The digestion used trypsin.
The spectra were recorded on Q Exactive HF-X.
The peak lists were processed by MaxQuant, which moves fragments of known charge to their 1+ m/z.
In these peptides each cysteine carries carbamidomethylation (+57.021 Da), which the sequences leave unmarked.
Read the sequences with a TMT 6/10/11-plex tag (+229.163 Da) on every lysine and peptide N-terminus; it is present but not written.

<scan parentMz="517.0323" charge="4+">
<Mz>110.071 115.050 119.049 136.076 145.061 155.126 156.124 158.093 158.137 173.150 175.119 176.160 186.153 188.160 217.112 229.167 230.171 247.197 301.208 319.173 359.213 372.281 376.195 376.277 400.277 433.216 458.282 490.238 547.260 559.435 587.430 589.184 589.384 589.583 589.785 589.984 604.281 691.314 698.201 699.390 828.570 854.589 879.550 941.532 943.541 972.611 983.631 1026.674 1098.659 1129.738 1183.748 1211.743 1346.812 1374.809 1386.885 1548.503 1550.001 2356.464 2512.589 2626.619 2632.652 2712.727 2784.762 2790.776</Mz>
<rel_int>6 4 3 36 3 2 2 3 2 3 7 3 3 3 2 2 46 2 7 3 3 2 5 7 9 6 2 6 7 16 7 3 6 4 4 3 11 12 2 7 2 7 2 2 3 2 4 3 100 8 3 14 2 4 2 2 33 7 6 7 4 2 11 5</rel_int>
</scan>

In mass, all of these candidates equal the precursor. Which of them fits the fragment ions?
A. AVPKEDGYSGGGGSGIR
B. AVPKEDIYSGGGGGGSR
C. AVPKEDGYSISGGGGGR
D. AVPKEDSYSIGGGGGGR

Candidate B: AVPKEDIYSGGGGGGSR.

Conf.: high
Ion assignments: y1 (175.119), y3 (319.173), y4 (376.195), y5 (433.216), y5²⁺ (217.112), y6 (490.238), y7 (547.260), y8 (604.281), y9 (691.314), b1 (301.208), b2 (400.277), b4 (854.589), b5 (983.631), b6 (1098.659), b7 (1211.743), b8 (1374.809), y1-NH3 (158.093), a2 (372.281), a7 (1183.748), a8 (1346.812), internal GG (115.050), internal SG (145.061), internal PKED (699.390), Imm-Y (136.076), tag ion (230.171)